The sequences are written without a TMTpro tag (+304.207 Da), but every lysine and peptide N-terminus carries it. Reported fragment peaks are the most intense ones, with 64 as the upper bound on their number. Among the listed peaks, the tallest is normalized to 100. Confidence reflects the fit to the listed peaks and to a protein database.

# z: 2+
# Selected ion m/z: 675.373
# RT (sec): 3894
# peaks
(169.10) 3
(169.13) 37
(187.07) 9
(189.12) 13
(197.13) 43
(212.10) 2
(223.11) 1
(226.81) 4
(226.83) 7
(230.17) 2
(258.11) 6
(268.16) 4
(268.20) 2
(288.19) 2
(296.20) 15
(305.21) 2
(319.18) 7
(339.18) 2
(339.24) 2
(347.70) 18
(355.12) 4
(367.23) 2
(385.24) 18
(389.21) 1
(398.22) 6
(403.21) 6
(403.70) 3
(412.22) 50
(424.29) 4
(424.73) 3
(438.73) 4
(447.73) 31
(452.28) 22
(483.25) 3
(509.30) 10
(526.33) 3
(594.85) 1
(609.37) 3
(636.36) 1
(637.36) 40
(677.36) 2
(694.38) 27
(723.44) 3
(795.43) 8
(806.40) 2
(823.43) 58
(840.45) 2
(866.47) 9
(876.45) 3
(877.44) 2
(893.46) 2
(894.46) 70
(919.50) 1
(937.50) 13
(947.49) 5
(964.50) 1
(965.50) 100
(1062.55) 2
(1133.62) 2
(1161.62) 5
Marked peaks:
m/z 189.12: y2 +VA
m/z 288.19: y3 +V
m/z 385.24: y4 +P
m/z 452.28: b1 +F
m/z 509.30: b2 +G
m/z 637.36: b3 +Q
m/z 694.38: b4 +G
m/z 823.43: b5 +E
m/z 894.46: b6 +A
m/z 965.50: b7 +A
m/z 1062.55: b8 +P
m/z 1161.62: b9 +V
m/z 367.23: y4-H2O
m/z 677.36: b4-NH3
m/z 806.40: b5-NH3
m/z 876.45: b6-H2O
m/z 877.44: b6-NH3
m/z 947.49: b7-H2O
m/z 424.29: a1
m/z 609.37: a3
m/z 795.43: a5
m/z 866.47: a6
m/z 937.50: a7
m/z 1133.62: a9
m/z 169.10: internal-AP
m/z 169.13: internal-PV-CO
m/z 187.07: internal-GE
m/z 197.13: internal-PV
m/z 258.11: internal-GEA
m/z 268.16: internal-APV
m/z 296.20: internal-PVV
m/z 305.21: tag ion
Possible sequences:
1. FGQGEAAPVVA, confident
Modifications: only the fixed ones
Formula: C55[13C]7H97N13[15N]2O18
Share of listed intensity explained: 76%
Bonds covered: 9 of 10
Termini: one end was not made by the enzyme
Order not fixed by the main ion series: V10-A11

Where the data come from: The protein sample was treated with trypsin for digestion. The experiment used Orbitrap Fusion Lumos as its mass spectrometer.